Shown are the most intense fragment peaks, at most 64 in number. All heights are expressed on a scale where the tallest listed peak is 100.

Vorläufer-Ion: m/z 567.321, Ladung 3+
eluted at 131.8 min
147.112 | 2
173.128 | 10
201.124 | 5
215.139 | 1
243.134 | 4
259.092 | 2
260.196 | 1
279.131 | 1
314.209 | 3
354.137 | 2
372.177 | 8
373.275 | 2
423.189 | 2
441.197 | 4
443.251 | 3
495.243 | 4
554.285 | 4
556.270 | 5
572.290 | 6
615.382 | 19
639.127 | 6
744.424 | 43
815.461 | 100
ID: SLLEELSLAENQLLK
P(correct): 0.99
Close rivals: none
Monoisotopic mass: 1698.9404 Da; Share of listed intensity explained: 90%; Bond coverage: 10 of 14; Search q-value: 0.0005; Protein: Mimecan (OGN, P20774); Protein's organism: Homo sapiens; Neutral mass: 1698.941 Da; Peptide ends: one end was not made by the enzyme
Peak identities:
y1	147.112
a2	173.128
b2	201.124
internal LE-28	215.139
internal LE	243.134
internal EE	259.092
y2	260.196
b3	314.209
internal LEE	372.177
y3	373.275
b4	443.251
b5-18	554.285
b5	572.290
y5	615.382
y6	744.424
y7	815.461

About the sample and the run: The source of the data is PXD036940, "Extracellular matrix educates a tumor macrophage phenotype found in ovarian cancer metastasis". Source species: Homo sapiens. Decellularized tissue sections; ECM enriched, solubilized in 8 M urea, reduced, alkylated, Lys-C and trypsin digested; label-free nanoUPLC-MS/MS (Orbitrap), Mascot search. Experimental condition: clinical group: ovarian cancer metastasis; extract: ECM enrichment, urea solubilization, trypsin digest. The protease used was trypsin. MS/MS acquired on Q Exactive.